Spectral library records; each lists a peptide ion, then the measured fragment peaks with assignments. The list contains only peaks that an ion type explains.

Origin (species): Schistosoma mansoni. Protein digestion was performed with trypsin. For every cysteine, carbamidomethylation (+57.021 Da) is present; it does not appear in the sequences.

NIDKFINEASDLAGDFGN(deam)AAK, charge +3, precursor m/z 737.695
200.139 100 a2
201.124 8 y2-NH3
218.149 10 y2
228.134 45 b2
244.093 15 int(NE)
244.130 9 int(DK)
289.187 15 y3
315.129 6 int(NEA)
320.124 9 int(GDF)
461.234 14 y5
601.303 8 b5-NH3
608.306 48 y6
618.322 7 b5
731.411 9 b6
780.352 95 y8
851.390 89 y9
964.477 13 y10
1247.579 25 b11
Assignment confidence: 98%